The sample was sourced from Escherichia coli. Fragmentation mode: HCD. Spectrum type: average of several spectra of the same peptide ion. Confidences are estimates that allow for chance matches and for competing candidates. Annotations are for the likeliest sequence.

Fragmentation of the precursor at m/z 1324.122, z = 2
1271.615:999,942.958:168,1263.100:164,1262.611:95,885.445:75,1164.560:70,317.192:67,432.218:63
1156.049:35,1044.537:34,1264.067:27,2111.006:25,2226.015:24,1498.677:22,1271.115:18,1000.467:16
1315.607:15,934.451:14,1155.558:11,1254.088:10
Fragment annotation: 317.192 = y3, 432.218 = y4, 942.958 = b17-NH3++, 1044.537 = y10, 1315.607 = precursor-NH3++
Proposed peptide: VDQLSNDVNAM[+15.9949]R[+42.0106]SDVQAAKDDAAR [60%]